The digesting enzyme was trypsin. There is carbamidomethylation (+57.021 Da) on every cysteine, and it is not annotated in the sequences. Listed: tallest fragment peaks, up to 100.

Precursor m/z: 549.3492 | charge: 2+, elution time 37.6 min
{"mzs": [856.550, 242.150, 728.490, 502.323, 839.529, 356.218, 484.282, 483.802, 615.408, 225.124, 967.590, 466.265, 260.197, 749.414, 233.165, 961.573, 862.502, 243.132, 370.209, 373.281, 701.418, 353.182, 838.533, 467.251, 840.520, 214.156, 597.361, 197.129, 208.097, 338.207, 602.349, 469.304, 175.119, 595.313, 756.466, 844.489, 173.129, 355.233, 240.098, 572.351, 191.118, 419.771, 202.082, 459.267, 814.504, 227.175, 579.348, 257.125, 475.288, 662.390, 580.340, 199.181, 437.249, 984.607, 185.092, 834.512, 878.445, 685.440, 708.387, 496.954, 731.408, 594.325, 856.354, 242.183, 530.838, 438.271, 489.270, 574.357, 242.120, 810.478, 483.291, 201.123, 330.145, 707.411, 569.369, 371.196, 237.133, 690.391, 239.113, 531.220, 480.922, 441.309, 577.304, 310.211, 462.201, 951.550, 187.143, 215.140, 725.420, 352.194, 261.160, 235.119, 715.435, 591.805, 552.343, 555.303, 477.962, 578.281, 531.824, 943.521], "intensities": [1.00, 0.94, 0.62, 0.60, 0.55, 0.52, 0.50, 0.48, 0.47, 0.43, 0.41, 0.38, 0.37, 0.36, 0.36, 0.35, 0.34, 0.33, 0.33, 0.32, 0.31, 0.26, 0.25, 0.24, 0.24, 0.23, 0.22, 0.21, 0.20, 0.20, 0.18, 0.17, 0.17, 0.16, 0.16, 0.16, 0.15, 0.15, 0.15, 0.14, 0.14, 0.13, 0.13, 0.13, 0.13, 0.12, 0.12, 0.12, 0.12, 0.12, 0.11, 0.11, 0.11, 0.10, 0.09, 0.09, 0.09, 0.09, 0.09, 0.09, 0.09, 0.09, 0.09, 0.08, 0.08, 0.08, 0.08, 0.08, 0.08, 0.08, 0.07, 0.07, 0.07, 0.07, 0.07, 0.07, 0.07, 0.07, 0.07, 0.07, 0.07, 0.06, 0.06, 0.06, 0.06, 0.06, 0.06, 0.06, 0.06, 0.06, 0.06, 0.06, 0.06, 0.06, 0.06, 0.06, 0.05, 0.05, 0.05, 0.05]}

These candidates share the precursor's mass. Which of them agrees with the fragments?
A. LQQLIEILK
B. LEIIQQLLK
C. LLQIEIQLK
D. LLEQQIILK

A. In terms of matched b and y ions, the counts are 11 for A, 8 for B, 5 for C and 7 for D.

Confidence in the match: 0.99
Fragment annotation: 199.181 int. LI-CO, 214.156 a2, 215.140 int. IE-CO, 225.124 b2-NH3, 227.175 int. LI, 242.150 b2, 243.132 int. IE, 257.125 int. QQ, 260.197 y2, 338.207 int. LIE-H2O, 352.194 b3-H2O, 353.182 b3-NH3, 355.233 int. QLI, 356.218 int. LIE, 370.209 b3, 373.281 y3, 419.771 y7-H2O++, 466.265 b4-NH3, 469.304 int. LIEI, 483.291 b4, 483.802 y8-H2O++, 502.323 y4, 579.348 b5-NH3, 615.408 y5, 707.411 b6-H2O, 708.387 b6-NH3, 725.420 b6, 728.490 y6, 838.533 y7-H2O, 839.529 y7-NH3, 856.550 y7, 967.590 y8-NH3, 984.607 y8